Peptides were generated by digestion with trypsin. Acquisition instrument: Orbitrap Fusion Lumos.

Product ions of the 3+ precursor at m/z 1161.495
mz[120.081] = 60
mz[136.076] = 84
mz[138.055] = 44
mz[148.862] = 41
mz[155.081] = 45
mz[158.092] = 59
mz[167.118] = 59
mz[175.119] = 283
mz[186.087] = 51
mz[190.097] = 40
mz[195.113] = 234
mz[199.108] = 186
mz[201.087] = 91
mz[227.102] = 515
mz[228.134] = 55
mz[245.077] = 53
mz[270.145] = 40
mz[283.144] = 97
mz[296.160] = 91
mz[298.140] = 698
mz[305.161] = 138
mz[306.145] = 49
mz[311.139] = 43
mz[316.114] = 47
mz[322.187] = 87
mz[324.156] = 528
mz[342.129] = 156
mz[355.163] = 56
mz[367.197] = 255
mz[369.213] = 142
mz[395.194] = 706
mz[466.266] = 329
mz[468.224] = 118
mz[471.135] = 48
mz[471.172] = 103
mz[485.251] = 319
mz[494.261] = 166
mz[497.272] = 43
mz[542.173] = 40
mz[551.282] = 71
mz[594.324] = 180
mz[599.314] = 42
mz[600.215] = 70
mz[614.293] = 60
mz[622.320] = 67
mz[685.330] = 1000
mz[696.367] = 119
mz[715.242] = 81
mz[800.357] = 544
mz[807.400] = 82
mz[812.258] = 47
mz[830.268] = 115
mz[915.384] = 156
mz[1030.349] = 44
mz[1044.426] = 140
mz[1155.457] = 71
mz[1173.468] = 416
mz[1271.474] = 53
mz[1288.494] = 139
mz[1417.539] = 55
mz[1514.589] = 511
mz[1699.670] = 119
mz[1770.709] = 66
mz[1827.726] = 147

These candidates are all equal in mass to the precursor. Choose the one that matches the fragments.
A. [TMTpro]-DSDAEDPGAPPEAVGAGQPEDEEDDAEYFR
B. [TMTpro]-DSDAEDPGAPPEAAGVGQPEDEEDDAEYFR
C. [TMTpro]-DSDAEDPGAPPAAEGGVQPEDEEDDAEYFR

A
The matched b and y ions number 15 for A, 13 for B and 12 for C.

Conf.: fairly confident
Fragment matches:
y_5: 685.330
int APPE: 395.194
int PEA: 298.140
y_6: 800.357
int PPE: 324.156
int PE: 227.102
y_12: 1514.589
y_9: 1173.468
y_3: 485.251
y_1: 175.119
int PP: 195.113
int PE-28: 199.108
int PPEAV: 494.261
y_7: 915.384
int EDP: 342.129
y_16: 1827.726
y_8: 1044.426
y_10: 1288.494
y_2-17: 305.161
y_14: 1699.670
y_3-17: 468.224
int PEDE: 471.172
int YF-28: 283.144
int AE: 201.087
y_2: 322.187
Imm-Y: 136.076
int PEDEED: 715.242
y_9-18: 1155.457
int PPEAVG: 551.282
int PEDEE: 600.215
y_15: 1770.709
Imm-F: 120.081
y_4: 614.293
y_1-17: 158.092
int PP-28: 167.118
int QPE: 355.163
int AVG: 228.134
y_11: 1417.539
int ED: 245.077
y_10-17: 1271.474
int GQ: 186.087
int PPE-18: 306.145
int DAE: 316.114
int PG: 155.081
int YF: 311.139